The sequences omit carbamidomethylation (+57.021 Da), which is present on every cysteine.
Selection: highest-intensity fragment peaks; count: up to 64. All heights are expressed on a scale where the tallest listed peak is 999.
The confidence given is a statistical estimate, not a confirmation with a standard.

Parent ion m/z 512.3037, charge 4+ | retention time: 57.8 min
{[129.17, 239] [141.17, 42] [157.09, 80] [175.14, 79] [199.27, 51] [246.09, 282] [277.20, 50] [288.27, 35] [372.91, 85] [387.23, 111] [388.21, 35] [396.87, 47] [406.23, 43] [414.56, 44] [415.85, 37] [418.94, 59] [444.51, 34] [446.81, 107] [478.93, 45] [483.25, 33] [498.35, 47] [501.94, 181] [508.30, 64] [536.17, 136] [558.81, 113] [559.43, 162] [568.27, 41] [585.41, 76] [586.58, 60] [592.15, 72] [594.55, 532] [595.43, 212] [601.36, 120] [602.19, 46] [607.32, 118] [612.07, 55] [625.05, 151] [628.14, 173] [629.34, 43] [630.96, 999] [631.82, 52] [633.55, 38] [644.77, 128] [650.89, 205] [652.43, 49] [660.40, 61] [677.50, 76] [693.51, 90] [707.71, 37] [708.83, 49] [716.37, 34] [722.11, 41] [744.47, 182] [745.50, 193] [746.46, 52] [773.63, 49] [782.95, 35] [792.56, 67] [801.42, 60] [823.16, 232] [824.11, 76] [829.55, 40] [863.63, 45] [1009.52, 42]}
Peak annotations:
175.14 y1+
246.09 y2+
536.17 y9++
628.14 y11++
677.50 y12++
630.96 y17+++
483.25 b4+
693.51 b6+
792.56 b7+
863.63 b8+
129.17 a1+
625.05 b17+++ or y17-H2O+++
650.89 b12-NH3++ or b12-H2O++
Plausible peptides:
- (carb)-IGLRPIVAINKVDRPDAR [fair, 80%]
- other [speculative, 20%]
Neutral mass: 2045.186 Da

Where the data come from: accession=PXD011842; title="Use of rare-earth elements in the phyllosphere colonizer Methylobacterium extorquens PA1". The sample was taken from Methylorubrum extorquens PA1. The sample: strain: PA1; material: bacterial cells. The digesting enzyme was trypsin. The measurements used Orbitrap Fusion as the mass spectrometer and HCD for fragmentation. The fragment scans are low resolution (about ±0.5 m/z).